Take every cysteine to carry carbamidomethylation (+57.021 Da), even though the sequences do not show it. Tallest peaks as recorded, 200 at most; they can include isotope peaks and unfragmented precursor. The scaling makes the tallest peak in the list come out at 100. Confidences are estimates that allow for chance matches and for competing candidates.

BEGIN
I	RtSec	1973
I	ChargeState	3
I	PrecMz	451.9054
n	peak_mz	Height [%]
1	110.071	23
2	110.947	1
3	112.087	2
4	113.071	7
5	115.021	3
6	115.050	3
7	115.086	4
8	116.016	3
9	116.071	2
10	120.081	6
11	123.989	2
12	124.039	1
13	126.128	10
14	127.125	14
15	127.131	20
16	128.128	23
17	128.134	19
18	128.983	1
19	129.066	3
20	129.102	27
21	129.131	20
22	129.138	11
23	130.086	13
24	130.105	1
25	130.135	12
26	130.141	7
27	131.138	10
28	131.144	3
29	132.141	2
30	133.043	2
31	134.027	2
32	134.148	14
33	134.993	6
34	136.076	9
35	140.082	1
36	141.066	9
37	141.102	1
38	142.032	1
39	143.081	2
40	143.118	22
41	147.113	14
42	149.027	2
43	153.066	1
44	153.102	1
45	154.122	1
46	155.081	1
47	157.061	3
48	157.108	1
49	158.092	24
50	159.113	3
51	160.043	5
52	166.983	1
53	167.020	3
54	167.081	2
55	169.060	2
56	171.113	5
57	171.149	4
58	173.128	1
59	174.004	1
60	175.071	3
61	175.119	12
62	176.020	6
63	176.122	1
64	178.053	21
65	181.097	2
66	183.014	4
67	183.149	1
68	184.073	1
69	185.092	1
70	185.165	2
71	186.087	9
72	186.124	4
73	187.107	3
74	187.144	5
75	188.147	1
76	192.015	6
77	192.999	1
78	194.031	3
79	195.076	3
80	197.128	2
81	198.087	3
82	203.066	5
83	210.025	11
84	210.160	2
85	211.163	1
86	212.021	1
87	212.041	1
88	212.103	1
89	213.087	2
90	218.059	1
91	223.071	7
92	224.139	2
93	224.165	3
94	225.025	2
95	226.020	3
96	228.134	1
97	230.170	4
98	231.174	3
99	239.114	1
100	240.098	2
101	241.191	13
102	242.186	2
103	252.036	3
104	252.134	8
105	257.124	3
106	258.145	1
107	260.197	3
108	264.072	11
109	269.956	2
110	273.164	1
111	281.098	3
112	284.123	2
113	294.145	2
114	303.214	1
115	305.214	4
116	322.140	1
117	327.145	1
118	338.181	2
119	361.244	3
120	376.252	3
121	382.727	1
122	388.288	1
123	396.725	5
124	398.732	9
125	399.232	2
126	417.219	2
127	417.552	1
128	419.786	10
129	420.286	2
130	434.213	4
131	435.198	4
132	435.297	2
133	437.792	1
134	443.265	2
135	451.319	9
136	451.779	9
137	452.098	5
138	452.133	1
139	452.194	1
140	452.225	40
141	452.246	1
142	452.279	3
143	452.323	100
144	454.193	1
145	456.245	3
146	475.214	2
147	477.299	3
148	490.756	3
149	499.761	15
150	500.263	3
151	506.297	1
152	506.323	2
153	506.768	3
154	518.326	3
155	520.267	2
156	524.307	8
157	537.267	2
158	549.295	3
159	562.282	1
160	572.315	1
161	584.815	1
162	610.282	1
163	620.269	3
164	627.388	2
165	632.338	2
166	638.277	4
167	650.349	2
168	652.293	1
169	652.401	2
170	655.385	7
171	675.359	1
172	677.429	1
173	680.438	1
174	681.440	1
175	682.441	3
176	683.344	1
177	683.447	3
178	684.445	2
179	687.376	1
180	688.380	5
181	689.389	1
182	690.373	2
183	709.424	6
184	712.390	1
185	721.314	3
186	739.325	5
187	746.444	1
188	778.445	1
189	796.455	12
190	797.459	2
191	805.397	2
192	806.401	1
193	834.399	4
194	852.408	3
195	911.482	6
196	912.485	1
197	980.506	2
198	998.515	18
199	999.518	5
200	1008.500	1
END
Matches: {"NAAVSDSGKYTIK": 0.99}
Modified residues: none; Explained intensity: 22%; Bonds covered: 11 of 12; Species: Mus musculus
Peak annotations:
147.113  y1
260.197  y2
361.244  y3
524.307  y4
652.401  y5
709.424  y6
796.455  y7
398.732  y7^2
911.482  y8
456.245  y8^2
998.515  y9
499.761  y9^2
549.295  y10^2
584.815  y11^2
186.087  b2
257.124  b3
129.102  y1-H2O
130.086  y1-NH3
242.186  y2-H2O
506.297  y4-H2O
778.445  y7-H2O
980.506  y9-H2O
490.756  y9-H2O^2
169.060  b2-NH3
239.114  b3-H2O
240.098  b3-NH3
338.181  b4-H2O
158.092  a2
258.145  AVS internal
136.076  immonium Y
399.232  y7^2 M+1
500.263  y9^2 M+1
797.459  y7 M+1
912.485  y8 M+1
999.518  y9 M+1

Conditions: Organisms in this study: Acyrthosiphon pisum and Mus musculus. Sample conditions: material: tissue membrane protein fraction (pooled TMT mix of six tissues); tmt channels: kidney, heart, brain, liver, brown adipose tissue, white adipose tissue (2 replicates each), tissue mixture; extract: SDC-ACE enriched de-palmitoylated peptides; method: TMTpro labelling, high pH RP fractionation, Orbitrap Exploris 480, HCD; fraction: high pH fraction 01. Peptides were produced with trypsin as the protease. Acquired with HCD fragmentation.